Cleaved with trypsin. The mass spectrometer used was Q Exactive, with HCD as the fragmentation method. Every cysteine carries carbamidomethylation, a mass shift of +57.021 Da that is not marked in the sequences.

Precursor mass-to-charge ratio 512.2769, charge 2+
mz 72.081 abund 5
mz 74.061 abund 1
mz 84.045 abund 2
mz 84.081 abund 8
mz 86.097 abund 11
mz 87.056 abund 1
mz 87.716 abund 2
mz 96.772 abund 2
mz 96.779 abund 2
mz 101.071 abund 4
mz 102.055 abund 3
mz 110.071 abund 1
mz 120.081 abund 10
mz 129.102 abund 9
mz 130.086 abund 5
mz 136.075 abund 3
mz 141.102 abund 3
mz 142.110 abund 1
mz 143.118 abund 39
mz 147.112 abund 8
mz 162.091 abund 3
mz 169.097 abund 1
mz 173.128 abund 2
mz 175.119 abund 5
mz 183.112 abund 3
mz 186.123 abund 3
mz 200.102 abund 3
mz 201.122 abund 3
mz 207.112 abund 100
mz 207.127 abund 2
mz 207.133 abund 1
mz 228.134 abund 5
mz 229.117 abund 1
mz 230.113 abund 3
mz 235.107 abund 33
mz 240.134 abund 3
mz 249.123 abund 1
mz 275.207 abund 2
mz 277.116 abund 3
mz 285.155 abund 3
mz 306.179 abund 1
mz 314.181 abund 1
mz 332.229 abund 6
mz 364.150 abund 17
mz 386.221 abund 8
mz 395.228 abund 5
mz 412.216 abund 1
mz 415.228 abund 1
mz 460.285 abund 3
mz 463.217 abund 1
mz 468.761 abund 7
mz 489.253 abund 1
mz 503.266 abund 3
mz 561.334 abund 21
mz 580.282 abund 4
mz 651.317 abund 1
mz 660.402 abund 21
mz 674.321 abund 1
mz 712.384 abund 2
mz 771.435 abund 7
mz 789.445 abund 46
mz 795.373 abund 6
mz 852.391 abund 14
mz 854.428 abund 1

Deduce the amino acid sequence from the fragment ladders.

With m/z 512.2769 and charge 2+, the precursor has a neutral mass of 1022.539 Da.

The y ladder begins at 19.018 (water plus a proton) and is read from the C-terminus:
y1 147.112: +128.094 = K
y2 275.207: +128.095 = K
y3 332.229: +57.022 = G
y4 460.285: +128.056 = Q
y5 561.334: +101.049 = T
y6 660.402: +99.068 = V
y7 789.445: +129.043 = E
Beyond the last y ion, up to the whole peptide (MH+): 234.10 = a gap that may be A + Y, or F + S, or H + P (this step gives no order)

b ions in order from the N-terminus, measured from a proton (1.007):
b2 235.107: +234.100 = a gap that may be A + Y, or F + S, or H + P (this step gives no order)
b3 364.150: +129.043 = E
b4 463.217: +99.067 = V

These steps get as far as [234.100]EVTQGKK, leaving the gaps open.

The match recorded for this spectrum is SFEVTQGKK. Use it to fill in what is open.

Gap 234.100 -> SF (234.100)
Peptide mass: 1022.540 Da (calculated).

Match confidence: near certain, 99%
Peak annotations: 72.081 immonium V, 74.061 immonium T, 84.045 immonium E-H2O, 84.081 immonium K-NH3, 101.071 immonium Q, 102.055 immonium E, 120.081 immonium F, 129.102 y1-H2O+, 130.086 y1-NH3+, 147.112 y1+, 173.128 internal VT-CO, 183.112 internal VT-H2O, 186.123 internal GK, 201.122 internal VT, 207.112 a2+, 229.117 internal EV, 230.113 internal TQ, 235.107 b2+, 249.123 internal FE-CO, 275.207 y2+, 277.116 internal FE, 314.181 internal QGK, 332.229 y3+, 364.150 b3+, 386.221 y7-H2O++, 395.228 y7++, 415.228 internal TQGK, 460.285 y4+, 463.217 b4+, 468.761 y8++, 503.266 p-H2O++, 561.334 y5+, 660.402 y6+, 771.435 y7-H2O+, 789.445 y7+